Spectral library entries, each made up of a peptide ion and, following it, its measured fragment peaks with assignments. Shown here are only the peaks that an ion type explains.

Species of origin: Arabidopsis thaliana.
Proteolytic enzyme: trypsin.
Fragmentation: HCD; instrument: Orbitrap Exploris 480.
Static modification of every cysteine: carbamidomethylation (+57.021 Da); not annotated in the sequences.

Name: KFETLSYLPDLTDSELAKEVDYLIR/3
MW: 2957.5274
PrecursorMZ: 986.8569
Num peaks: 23
120.079 24 imm F
136.074 19 imm Y
175.117 22 y1
213.084 24 internal PD
326.166 28 internal LPD
542.237 24 internal PDLTD
564.340 59 y4
619.341 30 b5
679.362 15 y5
778.433 25 y6
826.410 16 y14++
869.428 24 b7
907.478 55 y7
982.514 49 b8
989.000 100 y17++
1035.570 59 y8
1045.548 34 y18++
1106.601 53 y9
1170.592 31 y20++
1219.702 30 y10
1348.742 15 y11
1435.770 16 y12
1977.003 15 y17
Chance of being right: 90%

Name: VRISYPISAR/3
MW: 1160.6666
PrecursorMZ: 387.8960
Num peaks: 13
136.074 68 imm Y
158.091 12 y1-NH3
159.075 9 internal SA
175.116 45 y1
229.125 12 y2-NH3
239.146 19 b2-NH3
272.162 18 y5++
333.183 100 y3
446.265 48 y4
456.286 38 b4
543.316 33 y5
591.351 54 a5
619.348 88 b5
Chance of being right: 99%